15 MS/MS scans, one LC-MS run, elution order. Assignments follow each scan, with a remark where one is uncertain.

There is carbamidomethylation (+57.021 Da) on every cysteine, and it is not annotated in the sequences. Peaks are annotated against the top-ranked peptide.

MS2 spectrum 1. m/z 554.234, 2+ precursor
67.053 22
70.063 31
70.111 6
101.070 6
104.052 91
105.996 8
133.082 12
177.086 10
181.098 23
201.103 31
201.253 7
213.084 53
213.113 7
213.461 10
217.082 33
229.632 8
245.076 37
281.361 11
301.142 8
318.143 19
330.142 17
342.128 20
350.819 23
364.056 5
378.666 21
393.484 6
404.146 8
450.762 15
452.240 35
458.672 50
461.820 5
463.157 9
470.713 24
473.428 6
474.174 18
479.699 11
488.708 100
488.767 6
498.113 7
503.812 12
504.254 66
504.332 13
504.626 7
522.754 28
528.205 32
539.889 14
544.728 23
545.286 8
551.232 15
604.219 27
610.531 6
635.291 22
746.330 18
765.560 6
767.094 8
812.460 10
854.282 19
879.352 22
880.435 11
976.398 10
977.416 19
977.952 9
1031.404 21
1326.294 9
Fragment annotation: y_5 at 504.254; y_6 +M at 635.291; y_8 +DE at 879.352; y_9 +P at 976.398; y_9²⁺ at 488.708; b_5 at 604.219; y_7-H2O at 746.330; y_9-H2O²⁺ at 479.699; a_2 at 201.103; int SGGQ at 330.142; int PDE at 342.128; imm P at 70.063; imm Q at 101.070; imm M at 104.052
First choice: MPDEMSGGQR (highly likely)

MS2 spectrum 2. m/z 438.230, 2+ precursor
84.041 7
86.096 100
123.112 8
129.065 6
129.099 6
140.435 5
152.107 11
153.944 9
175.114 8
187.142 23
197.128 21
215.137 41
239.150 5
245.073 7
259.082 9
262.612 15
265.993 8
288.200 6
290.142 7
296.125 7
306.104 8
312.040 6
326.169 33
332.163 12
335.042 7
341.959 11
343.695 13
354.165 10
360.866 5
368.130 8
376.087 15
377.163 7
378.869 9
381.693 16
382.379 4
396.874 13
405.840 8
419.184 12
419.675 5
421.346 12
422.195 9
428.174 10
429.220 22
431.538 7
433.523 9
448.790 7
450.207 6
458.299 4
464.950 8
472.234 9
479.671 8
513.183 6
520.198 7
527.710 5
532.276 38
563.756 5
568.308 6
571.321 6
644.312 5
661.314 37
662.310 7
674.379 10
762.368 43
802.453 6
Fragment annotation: y_2 +DR at 290.142; y_3 +E at 419.184; y_4 +L at 532.276; y_5 +E at 661.314; y_6 +T at 762.368; b_2 +IT at 215.137; b_2-H2O at 197.128; b_3-H2O at 326.169; b_5-H2O at 568.308; a_2 at 187.142; p-H2O²⁺ at 429.220; int ED at 245.073; imm L/I at 86.096
First choice: ITELEDR (almost certain)

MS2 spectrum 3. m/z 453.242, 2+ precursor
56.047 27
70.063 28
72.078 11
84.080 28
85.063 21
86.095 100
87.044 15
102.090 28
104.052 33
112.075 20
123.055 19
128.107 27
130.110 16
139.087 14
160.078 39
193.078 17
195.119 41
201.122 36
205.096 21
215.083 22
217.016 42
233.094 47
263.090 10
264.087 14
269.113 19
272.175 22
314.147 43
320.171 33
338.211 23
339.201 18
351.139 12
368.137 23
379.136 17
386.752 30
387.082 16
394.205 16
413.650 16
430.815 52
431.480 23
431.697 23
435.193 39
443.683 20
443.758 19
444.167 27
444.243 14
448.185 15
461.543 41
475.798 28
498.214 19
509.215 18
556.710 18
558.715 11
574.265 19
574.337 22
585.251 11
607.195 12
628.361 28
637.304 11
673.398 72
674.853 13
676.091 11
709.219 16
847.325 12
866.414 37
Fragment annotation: y_5 at 574.337; y_6 +V at 673.398; b_2 +MT at 233.094; b_2-H2O at 215.083; b_3-H2O at 314.147; p-H2O²⁺ at 444.243; imm L/I at 86.095; imm M at 104.052
First choice: MTVGQTIR (more likely than not)

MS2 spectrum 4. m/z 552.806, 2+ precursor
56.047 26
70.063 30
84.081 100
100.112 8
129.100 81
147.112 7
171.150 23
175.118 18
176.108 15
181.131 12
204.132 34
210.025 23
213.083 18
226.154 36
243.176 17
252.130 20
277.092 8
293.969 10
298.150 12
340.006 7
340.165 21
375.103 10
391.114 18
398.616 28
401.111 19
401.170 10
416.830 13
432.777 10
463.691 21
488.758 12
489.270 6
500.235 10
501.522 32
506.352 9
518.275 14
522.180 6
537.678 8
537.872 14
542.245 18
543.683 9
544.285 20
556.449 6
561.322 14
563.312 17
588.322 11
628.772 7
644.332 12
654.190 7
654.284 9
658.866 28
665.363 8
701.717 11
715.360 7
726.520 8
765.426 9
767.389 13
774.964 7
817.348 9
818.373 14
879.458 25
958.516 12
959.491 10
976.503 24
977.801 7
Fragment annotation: y_1 +K at 147.112; y_2 +G at 204.132; y_6 at 665.363; y_8 +DV at 879.458; y_9 +P at 976.503; y_9²⁺ at 488.758; b_2 +KP at 226.154; b_9 at 958.516; y_9-NH3 at 959.491; p-NH3²⁺ at 544.285; imm P at 70.063; imm K-NH3 at 84.081
First choice: KPDVFTVNGK (almost certain)

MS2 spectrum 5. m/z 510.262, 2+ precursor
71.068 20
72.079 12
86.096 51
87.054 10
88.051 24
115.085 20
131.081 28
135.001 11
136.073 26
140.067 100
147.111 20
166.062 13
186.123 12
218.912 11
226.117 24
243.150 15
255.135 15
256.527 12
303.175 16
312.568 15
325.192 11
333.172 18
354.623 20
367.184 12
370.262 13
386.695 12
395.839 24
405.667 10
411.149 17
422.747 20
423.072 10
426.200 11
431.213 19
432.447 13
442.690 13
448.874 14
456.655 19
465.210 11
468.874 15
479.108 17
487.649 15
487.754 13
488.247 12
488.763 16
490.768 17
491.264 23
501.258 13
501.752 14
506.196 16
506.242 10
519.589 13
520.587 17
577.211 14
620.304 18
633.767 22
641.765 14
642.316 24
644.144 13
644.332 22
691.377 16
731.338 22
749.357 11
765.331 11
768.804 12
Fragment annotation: y_1 +K at 147.111; y_5 at 620.304; y_4-H2O at 488.247; y_6-NH3 at 731.338; a_2 at 131.081; p-H2O²⁺ at 501.258; p-NH3²⁺ at 501.752; imm L/I at 86.096; imm N at 87.054
First choice: GTIQNDIMK (highly likely)

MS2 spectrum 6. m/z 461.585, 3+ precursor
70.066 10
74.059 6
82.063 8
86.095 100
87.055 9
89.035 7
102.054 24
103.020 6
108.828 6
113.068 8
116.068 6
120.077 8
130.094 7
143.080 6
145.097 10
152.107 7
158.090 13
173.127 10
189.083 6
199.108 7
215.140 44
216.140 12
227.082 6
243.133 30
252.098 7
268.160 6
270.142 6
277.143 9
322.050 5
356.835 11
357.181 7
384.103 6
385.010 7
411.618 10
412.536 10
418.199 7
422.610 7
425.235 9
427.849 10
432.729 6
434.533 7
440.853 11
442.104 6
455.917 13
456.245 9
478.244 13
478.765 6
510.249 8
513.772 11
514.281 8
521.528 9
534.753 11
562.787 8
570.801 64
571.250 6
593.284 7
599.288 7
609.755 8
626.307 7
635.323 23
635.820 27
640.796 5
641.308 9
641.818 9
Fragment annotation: y_9²⁺ at 513.772; y_10²⁺ +N at 570.801; y_11²⁺ +E at 635.323; b_2 +LE at 243.133; b_3 +N at 357.181; y_1-NH3 at 158.090; y_11-H2O²⁺ at 626.307; a_2 at 215.140; imm P at 70.066; imm L/I at 86.095; imm N at 87.055; imm E at 102.054; y_11²⁺ iso1 at 635.820
First choice: LENAGMEPLRPR (more likely than not)

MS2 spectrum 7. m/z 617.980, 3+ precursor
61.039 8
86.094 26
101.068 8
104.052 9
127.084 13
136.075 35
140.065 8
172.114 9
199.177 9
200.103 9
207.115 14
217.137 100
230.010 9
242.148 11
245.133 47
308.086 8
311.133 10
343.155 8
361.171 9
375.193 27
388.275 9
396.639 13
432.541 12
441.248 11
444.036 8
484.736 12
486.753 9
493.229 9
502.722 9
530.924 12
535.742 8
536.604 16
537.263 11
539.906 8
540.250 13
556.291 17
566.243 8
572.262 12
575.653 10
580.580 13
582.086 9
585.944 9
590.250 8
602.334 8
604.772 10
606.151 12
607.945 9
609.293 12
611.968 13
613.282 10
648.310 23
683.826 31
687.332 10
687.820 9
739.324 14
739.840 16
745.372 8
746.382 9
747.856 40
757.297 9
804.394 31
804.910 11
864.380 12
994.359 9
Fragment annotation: y_3 +AER at 375.193; y_8²⁺ at 484.736; y_12²⁺ at 648.310; y_13²⁺ +A at 683.826; y_14²⁺ +Q at 747.856; y_15²⁺ +I at 804.394; y_15³⁺ at 536.604; b_2 +ML at 245.133; a_2 at 217.137; p-H2O³⁺ at 611.968; imm L/I at 86.094; imm M at 104.052
First choice: MLIQAANAANHVQDAER (highly likely)

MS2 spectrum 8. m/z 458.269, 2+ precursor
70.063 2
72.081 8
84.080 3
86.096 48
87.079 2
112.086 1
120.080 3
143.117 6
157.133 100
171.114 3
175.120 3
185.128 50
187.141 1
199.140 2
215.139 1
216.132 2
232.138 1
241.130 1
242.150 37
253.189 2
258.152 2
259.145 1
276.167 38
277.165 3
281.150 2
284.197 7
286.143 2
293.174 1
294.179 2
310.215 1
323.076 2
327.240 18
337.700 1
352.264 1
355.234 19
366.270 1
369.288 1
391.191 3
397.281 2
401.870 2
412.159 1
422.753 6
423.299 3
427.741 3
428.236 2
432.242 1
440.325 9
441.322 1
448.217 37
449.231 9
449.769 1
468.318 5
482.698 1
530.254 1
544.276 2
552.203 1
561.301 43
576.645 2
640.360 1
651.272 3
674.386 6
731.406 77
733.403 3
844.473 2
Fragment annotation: y_1 +R at 175.120; y_2 +T at 276.167; y_3 +D at 391.191; y_4 +G at 448.217; y_5 +L at 561.301; y_5²⁺ at 281.150; y_6 +L at 674.386; y_6²⁺ at 337.700; y_7 +G at 731.406; y_8 +L at 844.473; y_8²⁺ at 422.753; b_2 +AL at 185.128; b_3 +G at 242.150; b_4 +L at 355.234; b_5 +L at 468.318; b_7 +GD at 640.360; y_2-H2O at 258.152; y_5-NH3 at 544.276; a_2 at 157.133; a_4 at 327.240; a_5 at 440.325; int LG-CO at 143.117; int LG at 171.114; int LGL at 284.197; int LGD at 286.143; int LGLL at 397.281; imm L/I at 86.096; imm R-NH3 at 112.086
First choice: ALGLLGDTR (almost certain)

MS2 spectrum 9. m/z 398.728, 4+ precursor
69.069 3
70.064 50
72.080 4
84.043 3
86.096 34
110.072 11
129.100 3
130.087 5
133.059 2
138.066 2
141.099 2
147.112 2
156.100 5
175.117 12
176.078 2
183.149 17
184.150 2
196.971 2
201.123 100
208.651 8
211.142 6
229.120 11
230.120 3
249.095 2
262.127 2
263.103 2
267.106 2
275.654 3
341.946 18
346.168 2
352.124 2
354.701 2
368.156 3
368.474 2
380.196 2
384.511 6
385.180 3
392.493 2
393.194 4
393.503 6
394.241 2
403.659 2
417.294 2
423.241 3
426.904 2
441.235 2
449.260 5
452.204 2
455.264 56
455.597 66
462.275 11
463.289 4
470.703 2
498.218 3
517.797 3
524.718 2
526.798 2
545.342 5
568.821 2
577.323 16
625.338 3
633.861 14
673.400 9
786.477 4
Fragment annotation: y_1 +R at 175.117; y_3²⁺ +LK at 208.651; y_4 +E at 545.342; y_5 +Q at 673.400; y_6 +I at 786.477; y_7²⁺ +H at 462.275; y_8²⁺ +E at 526.798; y_9²⁺ +T at 577.323; y_10²⁺ +L at 633.861; y_11³⁺ +P at 455.264; b_2 +DI at 229.120; y_8-H2O²⁺ at 517.797; y_10-NH3²⁺ at 625.338; a_2 at 201.123; int TEH at 368.156; int EHI at 380.196; int PLTE at 441.235; imm P at 70.064; imm E-H2O at 84.043; imm L/I at 86.096; imm H at 110.072; y_11³⁺ iso1 at 455.597
First choice: DIPLTEHIQELKR (almost certain)

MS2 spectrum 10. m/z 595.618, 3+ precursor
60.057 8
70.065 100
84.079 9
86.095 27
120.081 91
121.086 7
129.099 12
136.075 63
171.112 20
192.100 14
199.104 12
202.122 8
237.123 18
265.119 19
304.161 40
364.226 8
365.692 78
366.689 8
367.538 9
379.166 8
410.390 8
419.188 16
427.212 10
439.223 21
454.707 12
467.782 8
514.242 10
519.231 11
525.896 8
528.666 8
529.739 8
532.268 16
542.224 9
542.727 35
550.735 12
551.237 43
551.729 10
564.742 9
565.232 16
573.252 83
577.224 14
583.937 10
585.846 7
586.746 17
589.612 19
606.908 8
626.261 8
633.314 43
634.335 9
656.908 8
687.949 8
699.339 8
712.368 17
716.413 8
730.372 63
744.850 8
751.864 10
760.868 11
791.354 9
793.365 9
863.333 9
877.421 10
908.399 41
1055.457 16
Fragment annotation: y_2 +ER at 304.161; y_3 +D at 419.188; y_4 +L at 532.268; y_5 +T at 633.314; y_6 +P at 730.372; y_6²⁺ at 365.692; y_7²⁺ +F at 439.223; y_13²⁺ at 760.868; b_2 +YT at 265.119; b_7 at 793.365; b_8 +D at 908.399; b_8²⁺ at 454.707; b_9 +F at 1055.457; y_6-H2O at 712.368; y_13-H2O²⁺ at 751.864; b_9-H2O²⁺ at 519.231; a_2 at 237.123; p-H2O³⁺ at 589.612; imm P at 70.065; imm L/I at 86.095; imm F at 120.081; imm Y at 136.075; imm F iso1 at 121.086
First choice: YTGDKDLDFPTLDER (almost certain)

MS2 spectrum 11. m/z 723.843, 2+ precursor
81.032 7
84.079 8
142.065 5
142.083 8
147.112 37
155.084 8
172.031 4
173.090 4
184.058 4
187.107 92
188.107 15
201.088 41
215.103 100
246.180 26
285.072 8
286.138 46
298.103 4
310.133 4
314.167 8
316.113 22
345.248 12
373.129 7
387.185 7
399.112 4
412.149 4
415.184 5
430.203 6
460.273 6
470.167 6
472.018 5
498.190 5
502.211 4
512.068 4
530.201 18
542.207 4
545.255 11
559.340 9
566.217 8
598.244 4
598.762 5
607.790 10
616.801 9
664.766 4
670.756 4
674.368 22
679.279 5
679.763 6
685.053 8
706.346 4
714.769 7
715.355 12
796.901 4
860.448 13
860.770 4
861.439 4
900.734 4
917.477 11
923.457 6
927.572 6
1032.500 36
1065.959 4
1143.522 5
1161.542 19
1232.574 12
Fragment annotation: y_1 +K at 147.112; y_2 +V at 246.180; y_3 +V at 345.248; y_4 +D at 460.273; y_5 +V at 559.340; y_6 +D at 674.368; y_7 +W at 860.448; y_8 +G at 917.477; y_9 +D at 1032.500; y_10 +E at 1161.542; y_11 +A at 1232.574; y_11²⁺ at 616.801; b_2 +DV at 215.103; b_3 +A at 286.138; b_4 +E at 415.184; b_5 +D at 530.201; y_10-H2O at 1143.522; y_11-H2O²⁺ at 607.790; a_2 at 187.107; a_4 at 387.185; a_5 at 502.211; int AE-CO at 173.090; int AE at 201.088; int AED-H2O at 298.103; int AED at 316.113; imm K-NH3 at 84.079
First choice: DVAEDGWDVDVVK (almost certain)

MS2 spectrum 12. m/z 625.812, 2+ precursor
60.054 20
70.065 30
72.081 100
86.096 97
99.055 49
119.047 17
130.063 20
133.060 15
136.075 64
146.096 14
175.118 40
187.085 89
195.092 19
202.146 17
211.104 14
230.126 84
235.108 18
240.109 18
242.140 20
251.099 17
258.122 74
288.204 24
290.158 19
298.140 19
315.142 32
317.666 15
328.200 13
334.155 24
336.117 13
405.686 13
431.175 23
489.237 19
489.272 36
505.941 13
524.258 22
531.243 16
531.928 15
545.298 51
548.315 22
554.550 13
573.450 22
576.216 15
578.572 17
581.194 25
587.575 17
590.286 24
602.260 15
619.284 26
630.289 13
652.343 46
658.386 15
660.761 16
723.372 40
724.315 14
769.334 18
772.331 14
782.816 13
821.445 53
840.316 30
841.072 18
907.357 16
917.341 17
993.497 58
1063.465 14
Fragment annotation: y_1 +R at 175.118; y_2 +L at 288.204; y_4 +QE at 545.298; y_5 +I at 658.386; y_6 +Y at 821.445; y_8 +GD at 993.497; y_9²⁺ +W at 590.286; b_2 +AW at 258.122; b_3 +G at 315.142; b_2-H2O at 240.109; a_2 at 230.126; int GDY at 336.117; imm L/I at 86.096; imm Y at 136.075
First choice: AWGDYIQELR (almost certain)

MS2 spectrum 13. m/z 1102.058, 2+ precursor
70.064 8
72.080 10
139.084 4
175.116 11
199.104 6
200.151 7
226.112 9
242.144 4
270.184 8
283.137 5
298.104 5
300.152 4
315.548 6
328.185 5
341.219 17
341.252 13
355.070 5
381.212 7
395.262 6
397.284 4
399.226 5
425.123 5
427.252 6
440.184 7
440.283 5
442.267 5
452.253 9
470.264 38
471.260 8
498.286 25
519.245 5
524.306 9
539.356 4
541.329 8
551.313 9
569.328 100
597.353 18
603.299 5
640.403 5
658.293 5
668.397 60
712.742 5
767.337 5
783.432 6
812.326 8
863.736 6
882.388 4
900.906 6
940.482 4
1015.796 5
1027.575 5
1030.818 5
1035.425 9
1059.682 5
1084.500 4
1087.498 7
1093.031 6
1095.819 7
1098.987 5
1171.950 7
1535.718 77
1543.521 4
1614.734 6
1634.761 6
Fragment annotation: y_1 +R at 175.116; y_5 at 603.299; y_13 at 1535.718; y_14 +V at 1634.761; b_4 at 427.252; b_5 +A at 498.286; b_6 +A at 569.328; b_7 +V at 668.397; b_10 +PVY at 1027.575; y_4-H2O at 470.264; y_4-NH3 at 471.260; b_6-H2O at 551.313; a_6 at 541.329; a_7 at 640.403; p-H2O²⁺ at 1093.031; int VEA at 300.152; int VVE at 328.185; imm P at 70.064; imm V at 72.080
First choice: VVVEAAVPVYDVETEDEAIR (highly likely)

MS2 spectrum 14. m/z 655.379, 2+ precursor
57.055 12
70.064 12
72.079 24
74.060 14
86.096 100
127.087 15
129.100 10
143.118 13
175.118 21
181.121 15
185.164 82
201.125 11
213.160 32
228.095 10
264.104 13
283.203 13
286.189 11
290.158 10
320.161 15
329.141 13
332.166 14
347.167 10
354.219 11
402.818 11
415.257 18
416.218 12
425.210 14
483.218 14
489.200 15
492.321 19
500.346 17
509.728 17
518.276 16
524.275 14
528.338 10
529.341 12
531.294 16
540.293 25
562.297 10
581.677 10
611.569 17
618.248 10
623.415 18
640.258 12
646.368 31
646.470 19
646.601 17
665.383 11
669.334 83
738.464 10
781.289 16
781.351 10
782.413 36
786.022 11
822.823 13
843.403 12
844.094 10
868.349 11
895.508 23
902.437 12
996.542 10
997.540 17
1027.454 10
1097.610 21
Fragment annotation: y_1 +R at 175.118; y_3 +SY at 425.210; y_5 +PF at 669.334; y_6 +I at 782.413; y_7 +L at 895.508; y_8 +T at 996.542; y_9 +T at 1097.610; b_2 +VL at 213.160; b_4 +TT at 415.257; b_5 +L at 528.338; b_7 +IP at 738.464; y_9-H2O²⁺ at 540.293; b_6-H2O at 623.415; a_2 at 185.164; a_5 at 500.346; p-H2O²⁺ at 646.368; imm P at 70.064; imm V at 72.079; imm T at 74.060; imm L/I at 86.096
First choice: VLTTLIPFSYR (almost certain)

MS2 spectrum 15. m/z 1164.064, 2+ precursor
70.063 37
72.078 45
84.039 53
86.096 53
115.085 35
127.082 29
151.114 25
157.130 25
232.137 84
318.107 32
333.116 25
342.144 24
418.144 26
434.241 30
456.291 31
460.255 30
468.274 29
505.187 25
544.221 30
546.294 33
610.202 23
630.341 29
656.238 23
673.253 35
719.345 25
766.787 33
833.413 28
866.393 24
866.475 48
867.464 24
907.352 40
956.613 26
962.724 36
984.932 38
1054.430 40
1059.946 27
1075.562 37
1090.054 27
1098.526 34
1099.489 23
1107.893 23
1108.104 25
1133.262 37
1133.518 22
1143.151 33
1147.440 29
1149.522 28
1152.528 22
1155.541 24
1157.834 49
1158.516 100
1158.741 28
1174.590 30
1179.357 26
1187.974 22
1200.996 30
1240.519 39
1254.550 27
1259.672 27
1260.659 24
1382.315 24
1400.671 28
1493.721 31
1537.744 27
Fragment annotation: y_2 +GR at 232.137; y_4 +DI at 460.255; y_6 +MQ at 719.345; y_11 at 1174.590; b_5 at 544.221; b_8 +TDF at 907.352; b_9 +F at 1054.430; y_15-NH3²⁺ at 833.413; p-NH3²⁺ at 1155.541; imm V at 72.078; imm L/I at 86.096
First choice: DLADETDFFVAEAALMQDIGR (highly likely)

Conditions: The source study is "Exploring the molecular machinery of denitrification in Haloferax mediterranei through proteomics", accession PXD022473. The sample derives from Haloferax mediterranei ATCC 33500. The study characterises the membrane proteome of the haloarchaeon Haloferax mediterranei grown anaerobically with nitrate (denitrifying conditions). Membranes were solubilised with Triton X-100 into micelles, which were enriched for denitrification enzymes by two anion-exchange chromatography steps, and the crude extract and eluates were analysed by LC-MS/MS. Sample conditions: strain: R-4 (ATCC 33500); material: membrane fraction (detergent micelles); genotype: wild type; treatment: anaerobic with 50 mM nitrate (denitrifying); time: 6 days anaerobic incubation; medium: 20% salt water with 0.5% yeast extract; extract: Triton X-100 solubilised membrane proteins; method: reversed-phase peptide LC, positive ESI QTOF, Auto MS/MS. Protease for the digest: trypsin. Ions fragmented via CID.